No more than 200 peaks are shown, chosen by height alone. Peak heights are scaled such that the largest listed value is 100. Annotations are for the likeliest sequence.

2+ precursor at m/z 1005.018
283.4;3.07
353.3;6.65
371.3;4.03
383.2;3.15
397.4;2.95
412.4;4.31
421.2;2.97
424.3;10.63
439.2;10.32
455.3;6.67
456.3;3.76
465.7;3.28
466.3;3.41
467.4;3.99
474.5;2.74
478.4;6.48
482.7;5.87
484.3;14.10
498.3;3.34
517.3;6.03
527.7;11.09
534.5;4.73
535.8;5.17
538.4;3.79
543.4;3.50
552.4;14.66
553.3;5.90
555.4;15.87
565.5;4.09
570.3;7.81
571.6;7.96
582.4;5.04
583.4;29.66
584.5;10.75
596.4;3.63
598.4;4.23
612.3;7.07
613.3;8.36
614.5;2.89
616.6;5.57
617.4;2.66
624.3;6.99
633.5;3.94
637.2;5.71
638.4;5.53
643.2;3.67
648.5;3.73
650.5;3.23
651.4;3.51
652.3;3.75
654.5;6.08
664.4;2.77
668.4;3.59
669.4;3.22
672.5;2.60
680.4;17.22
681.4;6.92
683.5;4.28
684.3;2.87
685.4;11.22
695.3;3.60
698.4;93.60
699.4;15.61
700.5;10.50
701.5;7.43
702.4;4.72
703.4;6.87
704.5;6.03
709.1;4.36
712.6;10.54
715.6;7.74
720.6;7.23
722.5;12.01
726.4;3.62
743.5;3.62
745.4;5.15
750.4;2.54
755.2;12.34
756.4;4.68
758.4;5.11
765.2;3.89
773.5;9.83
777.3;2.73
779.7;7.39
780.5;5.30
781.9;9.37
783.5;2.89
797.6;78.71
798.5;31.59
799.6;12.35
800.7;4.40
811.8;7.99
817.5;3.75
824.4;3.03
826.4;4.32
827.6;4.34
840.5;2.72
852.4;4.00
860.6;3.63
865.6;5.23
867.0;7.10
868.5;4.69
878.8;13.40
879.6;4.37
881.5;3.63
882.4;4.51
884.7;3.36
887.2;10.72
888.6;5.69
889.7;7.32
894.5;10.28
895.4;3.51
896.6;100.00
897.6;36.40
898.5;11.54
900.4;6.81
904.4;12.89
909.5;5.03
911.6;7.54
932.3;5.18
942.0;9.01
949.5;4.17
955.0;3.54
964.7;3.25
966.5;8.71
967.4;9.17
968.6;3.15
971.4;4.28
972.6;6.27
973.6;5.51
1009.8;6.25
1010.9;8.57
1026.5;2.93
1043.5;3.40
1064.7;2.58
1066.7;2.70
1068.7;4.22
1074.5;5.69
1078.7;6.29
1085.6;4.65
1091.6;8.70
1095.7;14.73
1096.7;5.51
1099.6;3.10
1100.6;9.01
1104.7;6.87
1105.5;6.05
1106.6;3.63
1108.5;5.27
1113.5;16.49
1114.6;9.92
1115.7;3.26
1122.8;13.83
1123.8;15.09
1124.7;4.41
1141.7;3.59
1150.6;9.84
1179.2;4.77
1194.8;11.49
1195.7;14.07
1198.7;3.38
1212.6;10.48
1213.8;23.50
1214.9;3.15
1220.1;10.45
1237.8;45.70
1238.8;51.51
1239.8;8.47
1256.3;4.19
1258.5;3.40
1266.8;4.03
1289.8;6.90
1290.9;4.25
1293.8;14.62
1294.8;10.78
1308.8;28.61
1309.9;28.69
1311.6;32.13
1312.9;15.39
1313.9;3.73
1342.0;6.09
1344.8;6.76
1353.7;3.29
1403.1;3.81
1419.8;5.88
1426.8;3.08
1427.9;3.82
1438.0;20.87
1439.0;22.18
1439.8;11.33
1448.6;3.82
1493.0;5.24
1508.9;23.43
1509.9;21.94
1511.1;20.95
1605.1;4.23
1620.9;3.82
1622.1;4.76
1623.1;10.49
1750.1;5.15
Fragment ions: 896.6 y8 | 698.4 y6 | 797.6 y7 | 1237.8 y11 | 897.6 y8 iso1 | 1311.6 b13 | 798.5 y7 iso1 | 583.4 y5 | 1309.9 y12 iso1 | 1308.8 y12 | 1508.9 y14 | 1439.0 y13 iso1 | 1509.9 y14 iso1 | 1438.0 y13 | 680.4 y6-H2O | 1113.5 b11 | 555.4 b6-NH3 | 699.4 y6 iso1 | 1095.7 b11-H2O | 1293.8 b13-H2O | 484.3 b5-NH3 | 1195.7 b12-NH3 | 1122.8 y10 | 1194.8 b12-H2O | 1294.8 b13-H2O iso1 | 584.5 y5 iso1 | 1212.6 b12 | 1114.6 b11 iso1 | 1419.8 y13-H2O | 1620.9 b16 | 1426.8 b14
Sequence: SDANLAEADIIVVN[Deamidated]GHEIK - 75% or something unlisted - 25%

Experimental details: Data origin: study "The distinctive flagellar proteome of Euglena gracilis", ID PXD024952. Material from Euglena gracilis was analysed. Proteomic study of the flagella and pellicle of the photosynthetic protist Euglena gracilis. Isolated flagellar and pellicle fractions were each compared with whole cell lysate, three replicates each, to find proteins enriched in each fraction. Experimental condition: strain: Z1; medium: Hutner's medium; material: flagellar fraction. Protein cleavage by trypsin. The instrument was LTQ Orbitrap Velos, and the fragmentation method was CID. Fragment m/z values are accurate only to about 0.5.